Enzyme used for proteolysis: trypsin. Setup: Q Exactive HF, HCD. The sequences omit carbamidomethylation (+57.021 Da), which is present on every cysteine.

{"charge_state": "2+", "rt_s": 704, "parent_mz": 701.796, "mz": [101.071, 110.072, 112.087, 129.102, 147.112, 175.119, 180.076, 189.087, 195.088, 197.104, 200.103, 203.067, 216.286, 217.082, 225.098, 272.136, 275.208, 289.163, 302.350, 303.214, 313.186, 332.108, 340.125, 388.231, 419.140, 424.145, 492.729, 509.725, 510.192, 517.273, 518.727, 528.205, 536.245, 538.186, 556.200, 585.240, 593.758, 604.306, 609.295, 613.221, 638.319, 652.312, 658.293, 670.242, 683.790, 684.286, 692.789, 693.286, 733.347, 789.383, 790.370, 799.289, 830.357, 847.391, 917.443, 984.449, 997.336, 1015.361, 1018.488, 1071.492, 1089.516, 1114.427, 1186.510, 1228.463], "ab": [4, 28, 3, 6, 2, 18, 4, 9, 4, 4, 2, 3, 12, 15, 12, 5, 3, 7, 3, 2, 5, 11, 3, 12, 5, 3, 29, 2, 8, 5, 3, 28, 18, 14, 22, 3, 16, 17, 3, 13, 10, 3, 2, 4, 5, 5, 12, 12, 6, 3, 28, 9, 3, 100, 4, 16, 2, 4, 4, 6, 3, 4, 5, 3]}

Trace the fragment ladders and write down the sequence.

The precursor has m/z 701.796 and charge 2+, which gives a neutral mass of 1401.577 Da.

y series, reading in from the C-terminus, initial value water plus a proton (19.018):
y1 175.119: +156.101 = R
y2 289.163: +114.044 = N
y3 388.231: +99.068 = V
y4 517.273: +129.042 = E
y5 604.306: +87.033 = S
y6 733.347: +129.041 = E
y7 790.370: +57.023 = G
y8 847.391: +57.021 = G
y9 984.449: +137.058 = H
y11 1186.510: +202.061 = tentatively A + M, or D + S, order unknown
Between the last y ion and the whole peptide (MH+): 216.07 = tentatively D + T, or E + S, order unknown

b ladder as read from the N-terminus, with a proton (1.007) as the base:
b2 217.082: +216.075 = tentatively D + T, or E + S, order unknown
b3 332.108: +115.026 = D
b4 419.140: +87.032 = S
b5 556.200: +137.060 = H
b6 613.221: +57.021 = G
b7 670.242: +57.021 = G
b8 799.289: +129.047 = E
b10 1015.361: +216.072 = tentatively D + T, or E + S, order unknown
b11 1114.427: +99.066 = V
b12 1228.463: +114.036 = N
Delta mass, final b ion to full peptide (MH+ minus water): 156.11 = R

These steps get as far as <gap 216.075>DSHGGESEVNR, leaving the gaps open.

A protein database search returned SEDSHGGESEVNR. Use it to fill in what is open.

The gap of 216.075 is SE, calculated 216.075.
Calculated mass 1401.576 Da; observed 1401.577 Da.

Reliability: secure, 99%
Peak identities: immonium H at 110.072, immonium R-NH3 at 112.087, y1 at 175.119, a2 at 189.087, HG internal at 195.088, SH-CO internal at 197.104, DS internal at 203.067, b2 at 217.082, SH internal at 225.098, y2-NH3 at 272.136, y2 at 289.163, b3 at 332.108, DSH internal at 340.125, y3 at 388.231, b4 at 419.140, y9++ at 492.729, y4 at 517.273, a5 at 528.205, y10++ at 536.245, b5-H2O at 538.186, b5 at 556.200, y11-NH3++ at 585.240, y11++ at 593.758, y5 at 604.306, b6 at 613.221, b7 at 670.242, precursor-H2O++ at 692.789, precursor-NH3++ at 693.286, y6 at 733.347, y7 at 790.370, b8 at 799.289, y8-NH3 at 830.357, y8 at 847.391, y9 at 984.449, b10 at 1015.361, b11 at 1114.427, y11 at 1186.510, b12 at 1228.463